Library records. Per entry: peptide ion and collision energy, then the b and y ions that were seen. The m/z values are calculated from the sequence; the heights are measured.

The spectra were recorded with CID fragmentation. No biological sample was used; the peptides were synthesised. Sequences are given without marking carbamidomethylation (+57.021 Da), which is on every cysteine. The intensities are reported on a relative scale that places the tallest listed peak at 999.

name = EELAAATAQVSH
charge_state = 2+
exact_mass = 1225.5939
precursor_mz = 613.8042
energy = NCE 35
243.109 70 (y(2)); 259.092 70 (b(2)); 342.177 110 (y(3))
357.182 20 (y(7) 2+); 372.177 90 (b(3)); 428.220 20 (y(9) 2+)
443.214 110 (b(4)); 470.236 230 (y(4)); 484.762 80 (y(10) 2+)
514.251 210 (b(5)); 541.273 430 (y(5)); 549.283 20 (y(11) 2+)
585.288 230 (b(6)); 642.321 849 (y(6)); 686.336 130 (b(7))
713.358 999 (y(7)); 757.373 90 (b(8)); 784.395 699 (y(8))
855.432 310 (y(9)); 885.431 60 (b(9)); 968.516 160 (y(10))
984.500 60 (b(10)); 1071.532 50 (b(11))
//

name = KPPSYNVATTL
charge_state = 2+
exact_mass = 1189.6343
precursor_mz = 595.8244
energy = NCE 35
226.155 40 (b(2)); 233.150 380 (y(2)); 334.197 180 (y(3))
344.177 20 (b(6) 2+); 393.711 20 (b(7) 2+); 405.234 110 (y(4))
410.240 30 (b(4)); 429.229 70 (b(8) 2+); 479.753 50 (b(9) 2+)
504.303 100 (y(5)); 530.277 240 (b(10) 2+); 573.303 140 (b(5))
618.346 50 (y(6)); 687.346 270 (b(6)); 781.409 40 (y(7))
786.414 619 (b(7)); 857.452 739 (b(8)); 868.441 10 (y(8))
958.499 999 (b(9)); 965.494 80 (y(9)); 1059.547 190 (b(10))
1062.547 10 (y(10))
//

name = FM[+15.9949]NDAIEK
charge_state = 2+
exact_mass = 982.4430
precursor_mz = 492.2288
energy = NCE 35
147.113 40 (y(1)); 230.642 90 (y(4) 2+); 276.155 120 (y(2))
295.111 220 (b(2)); 345.177 20 (y(6) 2+); 389.239 60 (y(3))
409.154 30 (b(3)); 418.695 100 (y(7) 2+); 460.277 579 (y(4))
524.181 90 (b(4)); 575.304 90 (y(5)); 595.218 30 (b(5))
689.346 999 (y(6)); 708.302 60 (b(6)); 836.382 130 (y(7))
837.345 110 (b(7))
//

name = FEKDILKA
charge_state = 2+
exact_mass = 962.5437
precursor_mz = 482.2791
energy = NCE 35
218.150 20 (y(2)); 260.624 10 (b(4) 2+); 277.118 300 (b(2))
317.166 30 (b(5) 2+); 373.708 20 (b(6) 2+); 405.213 150 (b(3))
408.745 20 (y(7) 2+); 437.755 609 (b(7) 2+); 444.318 20 (y(4))
559.345 220 (y(5)); 687.440 999 (y(6)); 746.408 80 (b(6))
874.503 60 (b(7))
//

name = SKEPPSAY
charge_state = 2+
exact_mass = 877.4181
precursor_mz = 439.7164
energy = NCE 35
182.081 709 (y(1)); 216.134 689 (b(2)); 253.118 250 (y(2))
340.150 330 (y(3)); 345.177 519 (b(3)); 349.179 200 (b(7) 2+)
396.200 90 (y(7) 2+); 534.256 779 (y(5)); 539.282 60 (b(5))
626.314 230 (b(6)); 663.298 869 (y(6)); 697.352 999 (b(7))
791.393 10 (y(7))
//